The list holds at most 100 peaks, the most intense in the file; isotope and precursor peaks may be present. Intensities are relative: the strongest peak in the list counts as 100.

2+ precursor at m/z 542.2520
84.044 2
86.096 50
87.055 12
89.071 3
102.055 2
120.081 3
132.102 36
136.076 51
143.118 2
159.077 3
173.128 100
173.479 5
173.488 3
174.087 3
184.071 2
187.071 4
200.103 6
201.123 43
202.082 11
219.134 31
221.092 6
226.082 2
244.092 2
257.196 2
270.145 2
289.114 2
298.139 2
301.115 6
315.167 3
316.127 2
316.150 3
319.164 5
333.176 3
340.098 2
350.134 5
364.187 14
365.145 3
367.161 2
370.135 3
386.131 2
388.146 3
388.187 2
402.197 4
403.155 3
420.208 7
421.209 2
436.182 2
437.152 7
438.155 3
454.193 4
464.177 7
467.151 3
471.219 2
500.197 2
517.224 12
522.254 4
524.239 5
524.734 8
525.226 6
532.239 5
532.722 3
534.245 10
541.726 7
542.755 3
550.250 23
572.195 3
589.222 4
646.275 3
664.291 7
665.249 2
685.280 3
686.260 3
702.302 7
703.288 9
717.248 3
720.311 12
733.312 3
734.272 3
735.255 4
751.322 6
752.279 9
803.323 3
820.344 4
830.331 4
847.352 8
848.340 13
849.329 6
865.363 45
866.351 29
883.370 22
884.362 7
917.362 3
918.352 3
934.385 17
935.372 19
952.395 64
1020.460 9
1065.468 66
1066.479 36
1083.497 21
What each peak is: 132.102 y1 +L, 219.134 y2 +S, 333.176 y3 +N, 420.208 y4 +S, 534.245 y5 +N, 720.311 y7 +GE, 883.370 y8 +Y, 201.123 b2 +SL, 364.187 b3 +Y, 550.250 b5 +GE, 664.291 b6 +N, 751.322 b7 +S, 865.363 b8 +N, 952.395 b9 +S, 315.167 y3-H2O, 316.150 y3-NH3, 402.197 y4-H2O, 517.224 y5-NH3, 702.302 y7-H2O, 703.288 y7-NH3, 866.351 y8-NH3, 532.239 b5-H2O, 646.275 b6-H2O, 733.312 b7-H2O, 847.352 b8-H2O, 848.340 b8-NH3, 934.385 b9-H2O, 935.372 b9-NH3, 173.128 a2, 522.254 a5, 1083.497 prec, 159.077 internal GE-CO, 174.087 internal NS-CO, 184.071 internal NS-H2O, 187.071 internal GE, 202.082 internal NS, 221.092 internal YG, 226.082 internal EN-H2O, 244.092 internal EN, 289.114 internal SNS, 301.115 internal GEN, 316.127 internal NSN, 350.134 internal YGE, 388.146 internal GENS, 403.155 internal NSNS, 464.177 internal YGEN, 84.044 immonium E-H2O, 86.096 immonium L/I, 87.055 immonium N, 102.055 immonium E, 136.076 immonium Y, 421.209 y4 isotope
Potential peptides:
1) SLYGENSNSL	confident
Calculated monoisotopic mass: 1082.4880 Da | Explained intensity: 73% | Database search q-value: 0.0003 | Source protein: Cyclic AMP-dependent transcription factor ATF-6 alpha (ATF6, P18850) | Residues: 133-142 | Taxon: Homo sapiens

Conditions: Biological source: Homo sapiens. Sample details: run type: fraction series; strain: SK-N-MC expressing HLA-A*02:01; material: cells; health: Ewing sarcoma; treatment: untreated; extract: HLA class I peptides (bb7.2 immunoprecipitation); fraction: 5. Digestion protocol: none (no protease). Mass spectrometer: Orbitrap Fusion.